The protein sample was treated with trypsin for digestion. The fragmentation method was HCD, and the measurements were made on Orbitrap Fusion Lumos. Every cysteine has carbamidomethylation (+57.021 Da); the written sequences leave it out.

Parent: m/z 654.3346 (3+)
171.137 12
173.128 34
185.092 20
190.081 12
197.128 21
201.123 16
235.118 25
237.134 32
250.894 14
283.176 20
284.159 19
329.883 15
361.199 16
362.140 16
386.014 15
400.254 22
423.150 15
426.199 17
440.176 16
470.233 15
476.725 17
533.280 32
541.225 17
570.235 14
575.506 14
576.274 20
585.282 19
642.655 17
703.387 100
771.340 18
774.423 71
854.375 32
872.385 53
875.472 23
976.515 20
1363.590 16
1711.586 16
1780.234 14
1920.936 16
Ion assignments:
y2 +WR 361.20
y4 +TA 533.28
y6 +GL 703.39
y7 +A 774.42
y8 +T 875.47
y9 +T 976.52
b8 771.34
b9 +T 872.39
b9-H2O 854.38
b12-H2O^2 585.28
Peptide call: GFSHAEAATLTTAGLTAWR
Confidence: 90%
PTMs: none; Chemical formula: C87H133N25O27; Calculated monoisotopic mass: 1959.9803 Da; Share of listed intensity explained: 43%; Measured neutral mass: 1959.982 Da; Peptide ends: one end was not made by the enzyme; Order not fixed by the main ion series: G1-A8, G14-L15, T16-A17, W18-R19